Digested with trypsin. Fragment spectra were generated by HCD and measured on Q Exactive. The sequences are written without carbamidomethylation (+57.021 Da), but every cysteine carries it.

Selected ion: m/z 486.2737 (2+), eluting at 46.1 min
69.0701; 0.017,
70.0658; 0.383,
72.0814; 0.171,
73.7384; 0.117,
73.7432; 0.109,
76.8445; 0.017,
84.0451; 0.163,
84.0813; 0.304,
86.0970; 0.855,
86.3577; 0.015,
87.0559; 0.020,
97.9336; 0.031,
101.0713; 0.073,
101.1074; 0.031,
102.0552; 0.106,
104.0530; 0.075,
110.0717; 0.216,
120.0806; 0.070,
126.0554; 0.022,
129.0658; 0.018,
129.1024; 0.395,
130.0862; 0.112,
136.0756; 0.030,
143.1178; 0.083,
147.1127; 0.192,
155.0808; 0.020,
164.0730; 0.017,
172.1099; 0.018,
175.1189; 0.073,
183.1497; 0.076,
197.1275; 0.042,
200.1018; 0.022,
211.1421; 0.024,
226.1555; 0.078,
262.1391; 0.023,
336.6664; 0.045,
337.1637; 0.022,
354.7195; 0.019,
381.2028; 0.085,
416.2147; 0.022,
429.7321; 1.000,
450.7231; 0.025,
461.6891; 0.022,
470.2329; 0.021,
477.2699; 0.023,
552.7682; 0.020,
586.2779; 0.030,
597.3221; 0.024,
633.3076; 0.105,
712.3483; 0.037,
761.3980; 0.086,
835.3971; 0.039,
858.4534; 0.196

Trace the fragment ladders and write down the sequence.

The precursor at m/z 486.2737 with charge 2+ has a neutral mass of 970.533 Da.

y series (read from the C-terminus; start 19.018, water plus a proton):
y1 147.1127: +128.0949 = K
y2 262.1391: +115.0264 = D
y(n) 633.3076: +371.1685 = a stretch of undetermined residues
y(n) 761.3980: +128.0904 = K
y(n) 858.4534: +97.0554 = P
Delta mass, final y ion to intact peptide (MH+): 113.09 = L/I

b series (read from the N-terminus; start 1.007, a proton):
b2 211.1421: +210.1348 = possibly L/I + P
b(n) 597.3221: +386.1800 = a stretch of undetermined residues
Step from the last b ion to MH+ less water: 356.21 = a stretch of undetermined residues

From b 597.3221, y 633.3076 and the neutral mass: 258.08 = maybe E + E
From b 597.3221, y 262.1391 and the neutral mass: 113.09 = L/I

Together the steps give LPK<258.08>LDK, with each open stretch written as its mass. Any L could be I.

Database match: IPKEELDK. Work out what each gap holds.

Gap 258.08 -> EE (258.085)
Whole peptide: calculated 970.534 Da, measured 970.533.

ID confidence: near certain, 99%
Marked peaks: imm(P) (70.0658); imm(E-H2O) (84.0451); imm(K-NH3) (84.0813); imm(L/I) (86.0970); imm(K) (101.1074); imm(E) (102.0552); y1-H2O (129.1024); y1-NH3 (130.0862); y1 (147.1127); a2 (183.1497); b2 (211.1421); PK internal (226.1555); y2 (262.1391); y6²⁺ (381.2028); y7²⁺ (429.7321); parent-H2O²⁺ (477.2699); b5 (597.3221); y5 (633.3076); PKEELD internal (712.3483); y6 (761.3980); y7 (858.4534)